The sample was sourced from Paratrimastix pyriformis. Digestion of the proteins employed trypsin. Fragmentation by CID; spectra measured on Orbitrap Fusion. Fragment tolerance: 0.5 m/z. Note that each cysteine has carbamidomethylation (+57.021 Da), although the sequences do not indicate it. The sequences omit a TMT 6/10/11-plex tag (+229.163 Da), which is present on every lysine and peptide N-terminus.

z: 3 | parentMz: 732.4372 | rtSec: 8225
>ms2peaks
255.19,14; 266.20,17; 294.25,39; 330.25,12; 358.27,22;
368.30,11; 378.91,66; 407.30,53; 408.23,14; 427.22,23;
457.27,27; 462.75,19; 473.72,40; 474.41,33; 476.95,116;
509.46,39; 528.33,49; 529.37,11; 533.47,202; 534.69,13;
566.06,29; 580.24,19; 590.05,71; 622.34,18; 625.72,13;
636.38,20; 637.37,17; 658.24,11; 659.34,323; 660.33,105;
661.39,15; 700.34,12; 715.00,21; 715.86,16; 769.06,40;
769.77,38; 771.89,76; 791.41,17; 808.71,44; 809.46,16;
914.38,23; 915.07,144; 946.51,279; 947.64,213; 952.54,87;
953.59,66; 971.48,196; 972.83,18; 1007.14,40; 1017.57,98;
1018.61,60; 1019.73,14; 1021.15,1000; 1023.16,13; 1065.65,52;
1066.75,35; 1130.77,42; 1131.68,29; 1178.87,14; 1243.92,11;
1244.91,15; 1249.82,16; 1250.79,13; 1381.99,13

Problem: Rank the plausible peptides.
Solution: QVAMPPVLLAPIRPDIVH
Certainty: confident

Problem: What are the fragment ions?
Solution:
ion	m/z
y8+	946.51
y8++	473.72
y9+	1017.57
y9++	509.46
y10+	1130.77
y10++	566.06
y14++	769.06
b1+	358.27
b2+	457.27
b3+	528.33
b4+	659.34
b6++	427.22
b7+	952.54
b7++	476.95
b8+	1065.65
b8++	533.47
b9++	590.05
b13++	808.71
b16++	971.48
b3+ M+1	529.37
b4+ M+1	660.33
y8+ M+1	947.64
b7+ M+1	953.59
y9+ M+1	1018.61
b8+ M+1	1066.75
y10+ M+1	1131.68

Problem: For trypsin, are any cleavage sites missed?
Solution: The peptide contains none.

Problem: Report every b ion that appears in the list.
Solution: b1, b2, b3, b4, b6, b7, b8, b9, b13 and b16.

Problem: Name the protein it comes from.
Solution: 60S ribosomal protein L4-B (PAPYR_3199, A0ABQ8UQ40), residues 607 to 624.